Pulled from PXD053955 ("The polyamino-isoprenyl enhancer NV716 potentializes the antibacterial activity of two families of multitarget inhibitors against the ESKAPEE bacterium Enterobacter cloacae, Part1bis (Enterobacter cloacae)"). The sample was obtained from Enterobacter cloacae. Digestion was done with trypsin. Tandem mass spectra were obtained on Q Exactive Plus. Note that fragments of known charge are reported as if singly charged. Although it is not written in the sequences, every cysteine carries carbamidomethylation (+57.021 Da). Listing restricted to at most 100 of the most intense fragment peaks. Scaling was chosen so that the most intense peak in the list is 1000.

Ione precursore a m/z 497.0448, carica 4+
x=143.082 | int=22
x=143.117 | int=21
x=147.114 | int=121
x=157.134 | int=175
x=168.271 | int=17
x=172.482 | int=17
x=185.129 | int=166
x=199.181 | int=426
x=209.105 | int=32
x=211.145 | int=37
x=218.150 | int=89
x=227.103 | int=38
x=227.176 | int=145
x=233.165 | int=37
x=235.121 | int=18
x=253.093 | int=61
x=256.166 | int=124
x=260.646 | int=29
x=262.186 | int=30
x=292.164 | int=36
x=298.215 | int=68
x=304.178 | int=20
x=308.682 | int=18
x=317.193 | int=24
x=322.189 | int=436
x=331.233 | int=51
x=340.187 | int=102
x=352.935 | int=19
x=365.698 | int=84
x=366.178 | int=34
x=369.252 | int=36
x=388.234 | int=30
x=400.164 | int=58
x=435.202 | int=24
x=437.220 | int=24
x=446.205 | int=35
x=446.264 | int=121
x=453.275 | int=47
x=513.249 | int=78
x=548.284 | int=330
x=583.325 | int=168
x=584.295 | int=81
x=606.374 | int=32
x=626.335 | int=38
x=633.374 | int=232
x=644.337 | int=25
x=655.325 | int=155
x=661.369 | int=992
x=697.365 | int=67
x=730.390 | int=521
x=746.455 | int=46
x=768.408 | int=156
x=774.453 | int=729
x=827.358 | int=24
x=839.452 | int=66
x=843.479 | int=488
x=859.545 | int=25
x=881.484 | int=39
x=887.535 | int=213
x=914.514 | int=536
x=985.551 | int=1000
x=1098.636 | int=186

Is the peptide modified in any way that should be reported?
None to report.

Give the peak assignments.
y1 +K at 147.114; y2 +A at 218.150; y3 +I at 331.233; y4 +D at 446.264; y5 +H at 583.325; y5 2+ at 292.164; y6 +F at 730.390; y6 2+ at 365.698; y7 +L at 843.479; y8 +A at 914.514; y9 +A at 985.551; y10 +I at 1098.636; b2 +LA at 185.129; b3 +H at 322.189; b5 +PE at 548.284; b6 +L at 661.369; b7 +I at 774.453; b8 +L at 887.535; b3-H2O at 304.178; a2 at 157.134; a6 at 633.374; a7 at 746.455; a8 at 859.545; internal-AA at 143.082; internal-LI-CO at 199.181; internal-AH at 209.105; internal-PE at 227.103; internal-LI at 227.176; internal-HP at 235.121; internal-HD at 253.093; internal-IAA at 256.166; internal-LIA at 298.215; internal-PEL at 340.187; internal-HDI at 366.178; internal-LIAA at 369.252; internal-FHD at 400.164; internal-AHPE at 435.202; internal-PELI at 453.275; internal-LFHD at 513.249

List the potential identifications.
LAHPELILIAALFHDIAK
Confidence: almost certain, 99%

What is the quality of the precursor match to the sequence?
m/z calculated: 497.0450. Resulting error: -0.4 ppm.

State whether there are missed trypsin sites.
The peptide contains none.

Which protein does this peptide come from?
Bifunctional uridylyltransferase/uridylyl-removing enzyme (glnD, A0A7H8U8Q9), residues 502 to 519.